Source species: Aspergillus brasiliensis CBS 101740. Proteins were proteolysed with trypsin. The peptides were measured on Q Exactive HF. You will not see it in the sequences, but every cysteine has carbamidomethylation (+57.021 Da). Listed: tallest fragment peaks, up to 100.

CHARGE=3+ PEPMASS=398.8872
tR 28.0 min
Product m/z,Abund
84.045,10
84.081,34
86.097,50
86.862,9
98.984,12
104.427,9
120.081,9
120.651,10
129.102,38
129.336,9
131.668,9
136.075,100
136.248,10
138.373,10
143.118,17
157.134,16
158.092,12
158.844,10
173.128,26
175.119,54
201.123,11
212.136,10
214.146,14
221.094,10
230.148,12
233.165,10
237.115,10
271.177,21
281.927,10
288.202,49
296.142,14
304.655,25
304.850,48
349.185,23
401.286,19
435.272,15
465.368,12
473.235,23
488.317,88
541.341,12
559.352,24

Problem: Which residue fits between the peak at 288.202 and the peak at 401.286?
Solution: The distance between the peaks is 113.084, which fits the residue mass of leucine or isoleucine (L/I), 113.084.

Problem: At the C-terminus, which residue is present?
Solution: R (arginine).

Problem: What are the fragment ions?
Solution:
175.119	y1
288.202	y2
401.286	y3
488.317	y4
559.352	y5
230.148	b2
473.235	b4
158.092	y1-NH3
271.177	y2-NH3
541.341	y5-H2O
212.136	b2-H2O
173.128	int. SI-CO
201.123	int. SI
84.045	imm Q-NH3
84.081	imm K-NH3
86.097	imm L/I
136.075	imm Y

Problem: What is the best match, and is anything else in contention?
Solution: TKQDYASILR
How sure: confident, 98%

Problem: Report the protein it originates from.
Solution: Elongation factor 1-gamma (ASPBRDRAFT_132450, A0A1L9UBW1), residues 91 to 100.

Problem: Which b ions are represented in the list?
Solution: b2 and b4.

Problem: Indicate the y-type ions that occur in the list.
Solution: y1, y2, y3, y4 and y5.

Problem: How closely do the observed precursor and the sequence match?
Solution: The m/z calculates to 398.8874, so the error is -0.6 ppm.